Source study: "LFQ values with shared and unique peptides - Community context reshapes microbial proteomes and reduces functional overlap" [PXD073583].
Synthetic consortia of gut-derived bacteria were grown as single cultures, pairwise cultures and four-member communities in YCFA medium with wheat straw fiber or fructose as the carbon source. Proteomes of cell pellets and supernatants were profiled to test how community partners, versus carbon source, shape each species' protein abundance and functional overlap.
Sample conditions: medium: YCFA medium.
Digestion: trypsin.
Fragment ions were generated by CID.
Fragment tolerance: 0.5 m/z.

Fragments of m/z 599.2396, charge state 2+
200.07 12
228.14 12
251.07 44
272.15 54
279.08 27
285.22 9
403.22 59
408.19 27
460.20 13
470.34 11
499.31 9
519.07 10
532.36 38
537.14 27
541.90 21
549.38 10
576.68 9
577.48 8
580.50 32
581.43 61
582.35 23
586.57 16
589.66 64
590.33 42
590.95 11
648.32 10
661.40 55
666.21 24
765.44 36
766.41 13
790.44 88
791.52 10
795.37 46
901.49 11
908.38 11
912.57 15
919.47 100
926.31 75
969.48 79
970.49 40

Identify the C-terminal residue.
Arginine, i.e. R.

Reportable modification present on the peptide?
Modifications to report: none.

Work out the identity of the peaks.
- y2, 272.15
- y3, 403.22
- y4, 532.36
- y5, 661.40
- y6, 790.44
- y7, 919.47
- y7++, 460.20
- y8++, 541.90
- b2, 279.08
- b3, 408.19
- b4, 537.14
- b5, 666.21
- b6, 795.37
- b7, 926.31
- y7-H2O, 901.49
- b4-H2O, 519.07
- b5-H2O, 648.32
- b7-H2O, 908.38
- a2, 251.07
- p-H2O++, 590.33
- y6 isotope, 791.52

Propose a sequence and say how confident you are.
DYEEEEMPR (confident, 99%)

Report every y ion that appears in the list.
y2, y3, y4, y5, y6, y7 and y8.